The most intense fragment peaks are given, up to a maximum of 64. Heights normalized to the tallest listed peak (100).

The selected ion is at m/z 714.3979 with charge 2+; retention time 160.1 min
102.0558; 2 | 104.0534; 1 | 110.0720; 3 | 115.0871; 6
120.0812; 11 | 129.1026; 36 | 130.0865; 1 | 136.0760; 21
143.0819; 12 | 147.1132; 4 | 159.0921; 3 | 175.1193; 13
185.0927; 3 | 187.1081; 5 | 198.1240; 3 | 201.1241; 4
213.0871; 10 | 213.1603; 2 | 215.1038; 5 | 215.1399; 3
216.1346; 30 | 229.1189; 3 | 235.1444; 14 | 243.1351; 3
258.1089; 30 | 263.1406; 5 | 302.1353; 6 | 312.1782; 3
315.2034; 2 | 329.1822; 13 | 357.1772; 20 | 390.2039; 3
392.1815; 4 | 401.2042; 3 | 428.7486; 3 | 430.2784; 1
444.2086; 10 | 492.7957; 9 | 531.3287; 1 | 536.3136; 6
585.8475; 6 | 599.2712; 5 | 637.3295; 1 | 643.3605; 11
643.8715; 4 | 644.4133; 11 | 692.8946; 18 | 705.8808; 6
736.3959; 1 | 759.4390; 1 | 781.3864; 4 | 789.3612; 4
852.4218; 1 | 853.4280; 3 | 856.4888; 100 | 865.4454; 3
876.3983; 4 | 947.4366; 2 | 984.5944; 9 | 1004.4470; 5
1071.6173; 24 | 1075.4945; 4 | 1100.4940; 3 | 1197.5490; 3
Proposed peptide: [Carbamyl]-VDVSKPDLTAALR
Conf.: 99%
Modified residues: carbamylation on the N-terminus; Calculated mass: 1426.7780 Da; Precursor mass error: +2.3 ppm; Share of listed intensity explained: 67%; Bond coverage: 10 of 12; Source protein: Vimentin (VIM, P08670); Protein's organism: Homo sapiens; Neutral mass: 1426.781 Da; Order not shown by the fragments: A10-L12
What each peak is:
a1: 115.0871
b1: 143.0819
y1: 175.1193
internal PD-CO: 185.0927
internal VS: 187.1081
internal SK-H2O: 198.1240
internal DL-CO: 201.1241
internal PD: 213.0871
internal DV: 215.1038
internal LT: 215.1399
internal SK: 216.1346
internal DL: 229.1189
b2: 258.1089
internal DVS: 302.1353
internal VSK: 315.2034
a3: 329.1822
b3: 357.1772
internal DLTA: 401.2042
y8(2+): 428.7486
y4: 430.2784
b4: 444.2086
y9(2+): 492.7957
y5: 531.3287
y10(2+): 536.3136
y11(2+): 585.8475
y12(2+): 643.3605
y6: 644.4133
parent-NH3(2+): 705.8808
y7: 759.4390
y8: 856.4888
y9: 984.5944
y10: 1071.6173

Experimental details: The sample derives from Homo sapiens. MS2 fragmentation method: HCD.